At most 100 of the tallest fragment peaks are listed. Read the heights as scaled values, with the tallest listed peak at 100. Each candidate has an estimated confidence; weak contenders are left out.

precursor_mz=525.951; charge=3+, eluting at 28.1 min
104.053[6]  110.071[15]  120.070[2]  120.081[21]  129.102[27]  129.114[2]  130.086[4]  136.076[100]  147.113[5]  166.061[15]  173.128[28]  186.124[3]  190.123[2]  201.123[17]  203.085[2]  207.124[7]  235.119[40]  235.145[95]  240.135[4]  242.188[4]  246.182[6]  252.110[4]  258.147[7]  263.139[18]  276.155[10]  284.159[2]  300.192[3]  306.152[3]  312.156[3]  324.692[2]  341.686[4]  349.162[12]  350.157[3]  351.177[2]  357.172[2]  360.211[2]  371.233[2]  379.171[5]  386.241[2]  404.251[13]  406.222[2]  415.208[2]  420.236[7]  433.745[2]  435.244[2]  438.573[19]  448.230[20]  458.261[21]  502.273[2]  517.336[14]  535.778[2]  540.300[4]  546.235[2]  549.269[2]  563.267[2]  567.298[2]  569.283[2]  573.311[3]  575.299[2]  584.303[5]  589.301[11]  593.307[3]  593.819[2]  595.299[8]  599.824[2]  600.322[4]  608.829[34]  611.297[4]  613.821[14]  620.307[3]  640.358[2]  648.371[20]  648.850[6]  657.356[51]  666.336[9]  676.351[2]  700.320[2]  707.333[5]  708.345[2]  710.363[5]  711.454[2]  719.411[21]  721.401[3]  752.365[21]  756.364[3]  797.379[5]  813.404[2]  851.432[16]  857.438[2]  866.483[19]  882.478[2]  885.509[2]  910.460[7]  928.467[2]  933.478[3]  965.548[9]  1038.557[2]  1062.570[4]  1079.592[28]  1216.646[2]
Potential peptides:
1. YVPHNVFAMLKEK (prob. 0.99)
Modified residues: none
Formula: C74H114N18O18S
Calculated mass: 1574.8279 Da
Intensity explained: 73%
Bond coverage: 11 of 12
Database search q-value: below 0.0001
Protein match: Phosphopantetheine adenylyltransferase (coaD, B2UMK0)
Residues: 149-161
Taxon: Akkermansia muciniphila
Explained peaks:
- M immonium, 104.053
- H immonium, 110.071
- F immonium, 120.081
- y1-H2O, 129.102
- y1-NH3, 130.086
- Y immonium, 136.076
- y1, 147.113
- int. AM, 203.085
- int. PH-CO, 207.124
- int. PH, 235.119
- a2, 235.145
- int. LK, 242.188
- int. HN, 252.110
- y2-H2O, 258.147
- b2, 263.139
- y2, 276.155
- b5^2+, 306.152
- y5^2+, 324.692
- int. PHN, 349.162
- int. HNV, 351.177
- y6^2+, 360.211
- y3-H2O, 386.241
- y3, 404.251
- y10^3+, 406.222
- y7^2+, 433.745
- y11^3+, 438.573
- int. VPHN, 448.230
- int. MLKE, 502.273
- y4, 517.336
- y9^2+, 540.300
- int. PHNVF, 595.299
- y10-H2O^2+, 599.824
- y10-NH3^2+, 600.322
- y10^2+, 608.829
- b5, 611.297
- y5, 648.371
- y11-NH3^2+, 648.850
- y11^2+, 657.356
- int. PHNVFA, 666.336
- b6, 710.363
- y6, 719.411
- b7, 857.438
- y7, 866.483
- b8-H2O, 910.460
- b8, 928.467
- y8, 965.548
- y9-NH3, 1062.570
- y9, 1079.592
- y10, 1216.646

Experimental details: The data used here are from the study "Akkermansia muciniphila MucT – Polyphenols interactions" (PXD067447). The biological material was derived from Akkermansia muciniphila ATCC BAA-835. Digest: trypsin. These are HCD spectra acquired on Orbitrap Exploris 480.